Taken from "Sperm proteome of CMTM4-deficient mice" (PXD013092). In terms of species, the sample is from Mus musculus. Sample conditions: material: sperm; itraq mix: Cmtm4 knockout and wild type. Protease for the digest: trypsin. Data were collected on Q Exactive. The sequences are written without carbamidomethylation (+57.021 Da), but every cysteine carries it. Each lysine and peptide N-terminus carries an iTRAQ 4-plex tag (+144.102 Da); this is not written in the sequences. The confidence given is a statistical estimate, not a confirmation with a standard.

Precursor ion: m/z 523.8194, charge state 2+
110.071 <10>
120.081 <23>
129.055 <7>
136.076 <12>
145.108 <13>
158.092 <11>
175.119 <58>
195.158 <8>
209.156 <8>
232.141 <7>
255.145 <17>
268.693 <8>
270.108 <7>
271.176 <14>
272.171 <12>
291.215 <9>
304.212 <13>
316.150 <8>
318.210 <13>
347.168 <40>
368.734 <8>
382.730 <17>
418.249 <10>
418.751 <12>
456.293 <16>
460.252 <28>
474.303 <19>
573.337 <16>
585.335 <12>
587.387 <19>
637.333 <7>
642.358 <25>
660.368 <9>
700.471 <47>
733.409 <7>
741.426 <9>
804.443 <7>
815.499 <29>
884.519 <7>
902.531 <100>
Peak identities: {"175.119": "y_1 +R", "474.303": "y_4 +SVL", "587.387": "y_5 +I", "700.471": "y_6 +L", "815.499": "y_7 +D", "232.141": "b_1 +S", "347.168": "b_2 +D", "460.252": "b_3 +L", "573.337": "b_4 +I", "660.368": "b_5 +S", "158.092": "y_1-NH3", "271.176": "y_2-NH3", "456.293": "y_4-H2O", "642.358": "b_5-H2O", "741.426": "b_6-H2O", "145.108": "whole tag"}
Sequence: SDLISVLR
ID confidence: 99%
Modified residues: only the fixed ones
Formula: C43[13C]3H83N12[15N]O14
Calculated mass: 1045.6253 Da
Bond coverage: 6 of 7
Precursor neutral mass: 1045.624 Da